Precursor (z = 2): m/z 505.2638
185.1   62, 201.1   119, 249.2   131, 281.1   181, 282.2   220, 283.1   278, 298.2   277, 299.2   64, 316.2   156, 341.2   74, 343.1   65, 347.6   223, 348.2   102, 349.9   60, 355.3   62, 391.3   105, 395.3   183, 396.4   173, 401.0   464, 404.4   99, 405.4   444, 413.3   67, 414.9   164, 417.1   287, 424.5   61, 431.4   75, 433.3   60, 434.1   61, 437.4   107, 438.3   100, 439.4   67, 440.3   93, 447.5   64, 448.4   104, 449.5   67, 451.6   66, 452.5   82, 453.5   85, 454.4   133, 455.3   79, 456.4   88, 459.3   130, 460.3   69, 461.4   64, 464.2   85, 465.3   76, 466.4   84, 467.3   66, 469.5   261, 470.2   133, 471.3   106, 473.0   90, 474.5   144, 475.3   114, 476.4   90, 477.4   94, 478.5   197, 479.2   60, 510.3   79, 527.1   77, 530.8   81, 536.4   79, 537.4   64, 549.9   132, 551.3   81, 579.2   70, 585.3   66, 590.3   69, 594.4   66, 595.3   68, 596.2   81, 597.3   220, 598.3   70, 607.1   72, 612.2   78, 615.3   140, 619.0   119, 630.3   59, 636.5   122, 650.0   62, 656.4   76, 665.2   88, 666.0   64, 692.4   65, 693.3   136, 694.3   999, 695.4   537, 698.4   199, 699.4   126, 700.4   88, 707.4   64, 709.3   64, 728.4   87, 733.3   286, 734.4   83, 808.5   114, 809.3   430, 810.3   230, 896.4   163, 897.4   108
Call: LSDPSDLPR[+10.0083]
Certainty: high, 99%
Precursor mass error: +1.5 ppm; Backbone bonds with an ion: 8 of 8; From protein: Exocyst complex component 5 (EXOC5, O00471); Protein's organism: Homo sapiens; Precursor neutral mass: 1008.513 Da; Order not shown by the fragments: none
Peak identities:
y1	185.1
y2	282.2
y3	395.3
y4	510.3
y5	597.3
y6	694.3
y6++	347.6
y7	809.3
y7++	405.4
y8	896.4
b2	201.1
b3	316.2
b4	413.3
b6	615.3
b7	728.4
y5-H2O	579.2
b3-H2O	298.2
y5 13C	598.3
y6 13C	695.4
y7 13C	810.3
y8 13C	897.4

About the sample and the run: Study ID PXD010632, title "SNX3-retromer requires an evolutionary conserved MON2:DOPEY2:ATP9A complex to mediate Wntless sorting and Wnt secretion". The sample was sourced from Homo sapiens. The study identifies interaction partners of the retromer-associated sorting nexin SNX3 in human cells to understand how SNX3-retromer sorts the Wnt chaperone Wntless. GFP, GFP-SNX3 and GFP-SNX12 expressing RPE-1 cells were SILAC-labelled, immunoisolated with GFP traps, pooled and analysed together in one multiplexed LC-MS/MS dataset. The sample: strain: RPE-1; material: cell lysate; extract: GFP nanotrap immunoprecipitation; silac channels: GFP (light), GFP-SNX3 (medium), GFP-SNX12 (heavy). Proteolysis was carried out with trypsin. Run on LTQ Orbitrap Velos, fragmented with CID. Fragments were measured at unit resolution, so match them within 0.5 m/z.